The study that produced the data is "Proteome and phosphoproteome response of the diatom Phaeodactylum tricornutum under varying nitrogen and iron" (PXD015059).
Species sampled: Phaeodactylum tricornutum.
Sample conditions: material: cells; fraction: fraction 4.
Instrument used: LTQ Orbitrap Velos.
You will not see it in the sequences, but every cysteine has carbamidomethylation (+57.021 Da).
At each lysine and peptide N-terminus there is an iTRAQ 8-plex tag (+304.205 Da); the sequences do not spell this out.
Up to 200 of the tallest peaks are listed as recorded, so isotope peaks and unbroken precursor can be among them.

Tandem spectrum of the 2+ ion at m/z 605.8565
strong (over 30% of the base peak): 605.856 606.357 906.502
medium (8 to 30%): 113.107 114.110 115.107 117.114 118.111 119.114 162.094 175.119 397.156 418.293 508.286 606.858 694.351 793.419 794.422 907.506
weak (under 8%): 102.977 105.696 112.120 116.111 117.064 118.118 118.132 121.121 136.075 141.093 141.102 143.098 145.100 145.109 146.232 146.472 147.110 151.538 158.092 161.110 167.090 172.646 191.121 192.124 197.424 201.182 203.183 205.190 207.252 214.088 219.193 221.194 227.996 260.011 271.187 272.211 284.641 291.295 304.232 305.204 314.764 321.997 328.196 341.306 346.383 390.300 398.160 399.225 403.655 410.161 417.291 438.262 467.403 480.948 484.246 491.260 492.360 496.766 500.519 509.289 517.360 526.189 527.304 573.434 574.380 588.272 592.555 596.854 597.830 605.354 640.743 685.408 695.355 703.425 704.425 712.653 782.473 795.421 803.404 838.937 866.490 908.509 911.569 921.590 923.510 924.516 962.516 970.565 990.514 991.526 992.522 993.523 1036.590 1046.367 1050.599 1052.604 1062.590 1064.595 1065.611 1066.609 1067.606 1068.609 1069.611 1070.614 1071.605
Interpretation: LVGEYGLR
How sure: almost certain, 99%
Modifications: only the fixed ones; Chemical formula: C48[13C]7H91N14[15N]O15; Mass error: -3.3 ppm; Share of listed intensity explained: 62%; Backbone bonds with an ion: 7 of 7; Precursor neutral mass: 1209.698 Da
Matched peaks:
175.12  y1+
508.29  y4+
694.35  y6+
793.42  y7+
418.29  b1+
517.36  b2+
574.38  b3+
703.43  b4+
866.49  b5+
923.51  b6+
1036.59  b7+
158.09  y1-NH3+
328.20  y3-NH3+
491.26  y4-NH3+
685.41  b4-H2O+
390.30  a1+
596.85  p-H2O++
605.86  p++
136.08  immonium Y
113.11  reporter ion
114.11  reporter ion
115.11  reporter ion
116.11  reporter ion
117.11  reporter ion
118.11  reporter ion
118.12  reporter ion
119.11  reporter ion
121.12  reporter ion
509.29  y4+ 13C
606.36  p++ 13C
606.86  p++ 13C2
695.36  y6+ 13C
704.43  b4+ 13C
794.42  y7+ 13C
795.42  y7+ 13C2
924.52  b6+ 13C